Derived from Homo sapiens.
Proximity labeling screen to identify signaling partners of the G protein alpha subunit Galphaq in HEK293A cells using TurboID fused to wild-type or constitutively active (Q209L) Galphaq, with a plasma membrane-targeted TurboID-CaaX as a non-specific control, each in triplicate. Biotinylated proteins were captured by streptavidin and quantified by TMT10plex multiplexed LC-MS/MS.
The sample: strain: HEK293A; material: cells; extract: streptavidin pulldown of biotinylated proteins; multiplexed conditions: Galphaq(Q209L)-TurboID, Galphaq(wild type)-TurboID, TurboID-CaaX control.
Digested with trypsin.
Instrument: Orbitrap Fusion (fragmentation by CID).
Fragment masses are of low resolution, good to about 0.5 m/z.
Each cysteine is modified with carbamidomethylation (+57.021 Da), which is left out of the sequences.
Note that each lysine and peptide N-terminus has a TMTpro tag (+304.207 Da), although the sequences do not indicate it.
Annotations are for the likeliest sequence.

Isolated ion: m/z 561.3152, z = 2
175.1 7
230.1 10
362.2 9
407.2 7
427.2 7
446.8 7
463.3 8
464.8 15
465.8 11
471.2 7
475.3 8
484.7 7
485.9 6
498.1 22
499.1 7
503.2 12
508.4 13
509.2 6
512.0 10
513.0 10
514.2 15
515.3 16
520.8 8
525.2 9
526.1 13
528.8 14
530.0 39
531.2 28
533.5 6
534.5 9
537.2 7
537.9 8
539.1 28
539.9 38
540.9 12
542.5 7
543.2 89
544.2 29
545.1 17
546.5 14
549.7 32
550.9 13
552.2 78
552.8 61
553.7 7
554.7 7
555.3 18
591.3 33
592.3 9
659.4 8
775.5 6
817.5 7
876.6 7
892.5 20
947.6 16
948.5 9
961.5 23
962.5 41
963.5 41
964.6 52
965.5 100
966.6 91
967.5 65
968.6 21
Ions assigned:
175.1 y1 +R
531.2 y5
659.4 y6 +Q
362.2 b1 +G
463.3 b2 +T
591.3 b3 +Q
775.5 b5 +PS
876.6 b6 +T
947.6 b7 +A
514.2 y5-NH3
552.2 parent-H2O++
592.3 b3 isotope
948.5 b7 isotope
Call: GTQPSTAR
Conf.: almost certain, 98%
Calculated mass: 1120.6161 Da
Precursor error: -0.2 ppm
Explained intensity: 17%
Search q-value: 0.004
Precursor neutral mass: 1120.616 Da